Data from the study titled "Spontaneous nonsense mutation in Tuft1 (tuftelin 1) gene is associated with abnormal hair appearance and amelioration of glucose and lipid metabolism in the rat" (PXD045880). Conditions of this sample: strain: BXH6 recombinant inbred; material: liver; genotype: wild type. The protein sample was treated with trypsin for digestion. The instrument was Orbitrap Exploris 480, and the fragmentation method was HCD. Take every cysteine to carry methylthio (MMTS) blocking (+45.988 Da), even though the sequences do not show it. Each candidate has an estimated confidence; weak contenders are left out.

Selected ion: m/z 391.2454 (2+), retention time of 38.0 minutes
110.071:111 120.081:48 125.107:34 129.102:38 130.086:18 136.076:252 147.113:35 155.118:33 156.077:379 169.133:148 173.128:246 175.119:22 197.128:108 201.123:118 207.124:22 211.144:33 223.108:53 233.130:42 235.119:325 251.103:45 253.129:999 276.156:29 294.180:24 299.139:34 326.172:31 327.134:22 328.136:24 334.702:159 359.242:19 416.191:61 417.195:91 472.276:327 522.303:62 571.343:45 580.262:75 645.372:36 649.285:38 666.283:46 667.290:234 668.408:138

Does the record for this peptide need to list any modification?
Modifications to report: none.

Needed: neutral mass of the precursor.
Computed: 780.476 Da. Method: (m/z − 1.00728) × 2.

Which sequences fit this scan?
IPVPVEK
Estimated confidence: 98%

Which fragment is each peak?
472.276,y4
334.702,y6++
571.343,y5
129.102,y1-H2O
147.113,y1
211.144,b2
276.156,y2
130.086,y1-NH3

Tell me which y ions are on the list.
y1, y2, y4, y5 and y6.

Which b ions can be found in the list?
b2.